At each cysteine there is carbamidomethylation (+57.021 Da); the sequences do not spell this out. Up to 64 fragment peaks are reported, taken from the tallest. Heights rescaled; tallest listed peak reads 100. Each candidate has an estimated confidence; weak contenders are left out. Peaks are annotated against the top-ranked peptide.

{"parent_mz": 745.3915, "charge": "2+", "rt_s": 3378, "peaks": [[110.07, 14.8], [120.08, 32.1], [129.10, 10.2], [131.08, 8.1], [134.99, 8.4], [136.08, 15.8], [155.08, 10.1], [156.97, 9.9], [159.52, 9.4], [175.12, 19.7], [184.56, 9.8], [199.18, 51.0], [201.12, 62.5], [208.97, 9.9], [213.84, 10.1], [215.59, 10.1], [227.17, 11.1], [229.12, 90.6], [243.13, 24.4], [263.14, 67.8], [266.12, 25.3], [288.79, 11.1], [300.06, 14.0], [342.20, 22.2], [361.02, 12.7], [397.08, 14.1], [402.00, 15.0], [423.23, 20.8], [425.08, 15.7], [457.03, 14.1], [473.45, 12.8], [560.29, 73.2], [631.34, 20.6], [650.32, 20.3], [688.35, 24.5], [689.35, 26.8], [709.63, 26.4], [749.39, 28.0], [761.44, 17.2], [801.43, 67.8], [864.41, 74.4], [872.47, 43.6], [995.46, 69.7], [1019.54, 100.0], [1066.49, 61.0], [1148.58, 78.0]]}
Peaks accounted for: {"175.12": "y1+", "423.23": "y3+", "560.29": "y4+", "688.35": "y5+", "801.43": "y6+", "872.47": "y7+", "1019.54": "y8+", "1148.58": "y9+", "631.34": "y10++", "229.12": "b2+", "342.20": "b3+", "689.35": "b6+", "201.12": "a2+", "199.18": "int. LL-CO", "227.17": "int. LL", "243.13": "int. LE", "266.12": "int. QH", "110.07": "Imm-H", "120.08": "Imm-F"}
Leading candidate: DLLEFALQHFTR
Estimated confidence: confident, 99%
PTMs: none
Elemental formula: C69H104N18O19
Theoretical neutral mass: 1488.7725 Da
Mass error: -2.7 ppm
Cleavages seen: 9 of 11
Protein match: cAMP-dependent protein kinase type II-beta regulatory subunit (PRKAR2B, P31323)
Taxon: Homo sapiens
Observed mass: 1488.768 Da
Residues the ladder does not order: D1-L2, F10-T11

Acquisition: Sample from Homo sapiens. Which fragmentation method? HCD.